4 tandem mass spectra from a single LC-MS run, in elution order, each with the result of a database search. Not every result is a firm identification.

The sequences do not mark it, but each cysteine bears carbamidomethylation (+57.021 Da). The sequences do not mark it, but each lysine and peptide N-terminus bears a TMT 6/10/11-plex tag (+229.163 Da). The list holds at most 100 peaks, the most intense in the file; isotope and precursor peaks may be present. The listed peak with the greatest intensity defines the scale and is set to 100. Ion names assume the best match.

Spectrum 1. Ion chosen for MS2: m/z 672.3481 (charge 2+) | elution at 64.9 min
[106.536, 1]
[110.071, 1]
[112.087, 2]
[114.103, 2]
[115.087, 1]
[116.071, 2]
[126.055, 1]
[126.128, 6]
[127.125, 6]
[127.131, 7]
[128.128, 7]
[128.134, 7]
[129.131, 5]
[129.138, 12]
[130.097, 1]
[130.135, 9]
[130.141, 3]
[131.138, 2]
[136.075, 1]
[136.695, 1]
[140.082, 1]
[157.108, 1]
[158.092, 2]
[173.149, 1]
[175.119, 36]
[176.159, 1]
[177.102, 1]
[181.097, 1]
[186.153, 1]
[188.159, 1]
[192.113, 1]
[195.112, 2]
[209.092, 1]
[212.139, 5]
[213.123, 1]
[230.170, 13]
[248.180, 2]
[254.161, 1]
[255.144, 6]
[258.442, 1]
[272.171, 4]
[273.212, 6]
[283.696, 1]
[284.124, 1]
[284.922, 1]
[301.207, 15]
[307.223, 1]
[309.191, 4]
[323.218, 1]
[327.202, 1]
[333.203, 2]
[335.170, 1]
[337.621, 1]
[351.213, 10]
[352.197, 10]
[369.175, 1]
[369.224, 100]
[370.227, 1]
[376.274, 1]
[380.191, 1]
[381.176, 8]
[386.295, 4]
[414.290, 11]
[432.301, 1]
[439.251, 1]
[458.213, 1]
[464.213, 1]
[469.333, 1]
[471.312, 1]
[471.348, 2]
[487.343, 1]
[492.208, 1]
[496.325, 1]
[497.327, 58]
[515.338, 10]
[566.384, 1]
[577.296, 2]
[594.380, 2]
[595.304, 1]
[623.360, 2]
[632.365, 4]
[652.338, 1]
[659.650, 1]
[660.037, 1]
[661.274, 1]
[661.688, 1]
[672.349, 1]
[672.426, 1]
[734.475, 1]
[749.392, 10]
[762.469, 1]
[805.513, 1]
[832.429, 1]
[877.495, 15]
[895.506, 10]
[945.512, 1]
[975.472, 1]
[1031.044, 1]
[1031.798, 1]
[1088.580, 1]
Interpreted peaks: none made
ID: no peptide assigned

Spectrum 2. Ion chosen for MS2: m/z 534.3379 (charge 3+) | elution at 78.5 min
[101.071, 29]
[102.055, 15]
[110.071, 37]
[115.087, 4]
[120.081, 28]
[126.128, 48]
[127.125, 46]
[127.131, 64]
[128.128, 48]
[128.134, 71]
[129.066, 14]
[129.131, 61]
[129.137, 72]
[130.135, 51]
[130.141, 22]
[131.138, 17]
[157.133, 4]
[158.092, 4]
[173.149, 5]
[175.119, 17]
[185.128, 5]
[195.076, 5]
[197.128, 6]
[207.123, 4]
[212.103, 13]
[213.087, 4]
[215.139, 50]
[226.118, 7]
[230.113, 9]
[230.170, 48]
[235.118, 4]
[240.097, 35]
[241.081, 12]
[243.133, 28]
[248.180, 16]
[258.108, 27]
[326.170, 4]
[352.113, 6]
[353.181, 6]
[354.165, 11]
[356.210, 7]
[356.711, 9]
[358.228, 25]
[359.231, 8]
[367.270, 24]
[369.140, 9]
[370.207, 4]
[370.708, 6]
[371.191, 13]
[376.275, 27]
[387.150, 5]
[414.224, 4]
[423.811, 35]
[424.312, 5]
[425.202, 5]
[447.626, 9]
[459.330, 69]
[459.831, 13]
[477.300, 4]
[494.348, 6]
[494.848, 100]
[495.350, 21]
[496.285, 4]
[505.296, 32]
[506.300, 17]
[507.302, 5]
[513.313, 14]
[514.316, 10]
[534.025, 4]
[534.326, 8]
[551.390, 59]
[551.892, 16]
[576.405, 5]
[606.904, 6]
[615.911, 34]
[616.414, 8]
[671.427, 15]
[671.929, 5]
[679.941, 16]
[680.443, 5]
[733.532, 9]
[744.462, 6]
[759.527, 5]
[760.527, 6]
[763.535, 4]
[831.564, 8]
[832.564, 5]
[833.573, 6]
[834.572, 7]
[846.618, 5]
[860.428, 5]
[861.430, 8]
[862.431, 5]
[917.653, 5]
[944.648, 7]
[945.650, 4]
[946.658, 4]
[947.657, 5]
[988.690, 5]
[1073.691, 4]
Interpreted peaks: none made
ID: not identified

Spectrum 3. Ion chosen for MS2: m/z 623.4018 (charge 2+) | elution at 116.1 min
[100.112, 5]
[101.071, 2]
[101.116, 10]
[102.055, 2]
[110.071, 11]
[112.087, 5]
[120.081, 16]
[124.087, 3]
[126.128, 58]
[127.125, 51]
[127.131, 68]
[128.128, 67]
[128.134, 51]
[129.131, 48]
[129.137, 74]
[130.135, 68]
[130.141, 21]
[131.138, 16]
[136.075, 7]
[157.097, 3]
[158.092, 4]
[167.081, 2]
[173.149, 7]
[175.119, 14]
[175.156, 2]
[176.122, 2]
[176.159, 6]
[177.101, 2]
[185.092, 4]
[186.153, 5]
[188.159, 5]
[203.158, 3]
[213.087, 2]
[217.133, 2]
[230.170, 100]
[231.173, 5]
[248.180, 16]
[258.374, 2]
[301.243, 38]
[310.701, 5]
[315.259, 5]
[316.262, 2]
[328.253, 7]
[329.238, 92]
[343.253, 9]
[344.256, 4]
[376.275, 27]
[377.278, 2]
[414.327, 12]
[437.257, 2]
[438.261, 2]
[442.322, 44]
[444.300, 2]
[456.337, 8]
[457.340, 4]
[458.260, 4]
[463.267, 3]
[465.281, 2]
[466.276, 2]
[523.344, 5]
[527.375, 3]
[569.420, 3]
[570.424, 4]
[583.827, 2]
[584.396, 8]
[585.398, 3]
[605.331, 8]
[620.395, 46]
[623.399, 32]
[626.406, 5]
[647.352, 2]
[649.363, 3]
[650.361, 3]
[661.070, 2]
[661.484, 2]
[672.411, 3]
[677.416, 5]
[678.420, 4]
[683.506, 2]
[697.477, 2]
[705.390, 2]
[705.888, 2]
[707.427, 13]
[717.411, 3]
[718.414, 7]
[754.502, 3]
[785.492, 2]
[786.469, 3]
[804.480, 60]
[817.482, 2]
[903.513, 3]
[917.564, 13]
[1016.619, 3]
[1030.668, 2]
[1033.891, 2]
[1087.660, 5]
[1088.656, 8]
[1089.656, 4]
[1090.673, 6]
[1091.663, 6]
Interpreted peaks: y1 = 376.28 | y2 = 523.34 | y3 = 620.40 | y4 = 707.43 | y5 = 804.48 | y6 = 917.56 | b1 = 329.24 | b2 = 442.32 | b4 = 626.41 | y5-H2O = 786.47 | a1 = 301.24 | a2 = 414.33 | p++ = 623.40 | int. PS-CO = 157.10 | int. PS-H2O = 167.08 | int. PS = 185.09 | F immonium = 120.08 | intact tag = 230.17 | reporter ion = 126.13 | reporter ion = 127.13 | reporter ion = 127.13 | reporter ion = 128.13 | reporter ion = 128.13 | reporter ion = 129.13 | reporter ion = 129.14 | reporter ion = 130.14 | reporter ion = 130.14 | reporter ion = 131.14 | intact tag isotope = 231.17 | y1 isotope = 377.28
ID: VIPSPFK 90%
Explained intensity: 78%; Protein's organism: Mus musculus

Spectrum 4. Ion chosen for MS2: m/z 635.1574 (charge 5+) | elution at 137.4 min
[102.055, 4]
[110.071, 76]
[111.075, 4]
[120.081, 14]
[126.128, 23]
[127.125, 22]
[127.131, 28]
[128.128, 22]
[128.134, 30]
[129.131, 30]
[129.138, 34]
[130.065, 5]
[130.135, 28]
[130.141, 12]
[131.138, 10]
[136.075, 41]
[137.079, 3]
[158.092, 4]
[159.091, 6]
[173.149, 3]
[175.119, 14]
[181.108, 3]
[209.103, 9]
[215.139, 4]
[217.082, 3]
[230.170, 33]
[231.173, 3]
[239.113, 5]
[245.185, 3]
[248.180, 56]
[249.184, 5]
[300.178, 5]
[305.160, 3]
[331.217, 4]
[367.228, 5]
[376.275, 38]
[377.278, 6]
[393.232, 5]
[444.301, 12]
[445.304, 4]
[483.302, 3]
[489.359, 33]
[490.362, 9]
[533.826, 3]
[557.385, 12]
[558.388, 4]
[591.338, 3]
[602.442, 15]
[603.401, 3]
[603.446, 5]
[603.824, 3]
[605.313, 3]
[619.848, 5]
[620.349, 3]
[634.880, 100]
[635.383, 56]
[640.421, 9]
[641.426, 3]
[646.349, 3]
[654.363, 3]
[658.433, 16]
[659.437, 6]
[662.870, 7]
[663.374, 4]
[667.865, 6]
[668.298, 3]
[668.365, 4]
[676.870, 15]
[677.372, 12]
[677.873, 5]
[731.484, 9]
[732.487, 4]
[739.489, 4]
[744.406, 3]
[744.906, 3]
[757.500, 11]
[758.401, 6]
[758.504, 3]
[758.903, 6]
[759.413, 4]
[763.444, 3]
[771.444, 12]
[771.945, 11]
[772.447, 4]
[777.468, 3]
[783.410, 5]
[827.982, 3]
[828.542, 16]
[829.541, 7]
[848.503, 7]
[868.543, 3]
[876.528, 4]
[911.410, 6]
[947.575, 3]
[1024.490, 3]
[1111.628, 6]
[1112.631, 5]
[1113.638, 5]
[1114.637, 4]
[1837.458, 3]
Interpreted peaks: none made
ID: none found

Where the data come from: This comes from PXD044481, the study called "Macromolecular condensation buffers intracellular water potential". The origin of the sample is Mus musculus. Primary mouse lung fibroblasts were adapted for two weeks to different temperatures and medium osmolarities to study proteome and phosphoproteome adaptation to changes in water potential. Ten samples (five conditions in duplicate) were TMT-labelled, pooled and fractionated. Conditions of this sample: material: primary lung fibroblasts; tmt channels: control, hypoosmotic, hyperosmotic, low temperature, high temperature (duplicates) mixed in one run. Proteins were subjected to digestion with trypsin. Measured on Q Exactive (HCD).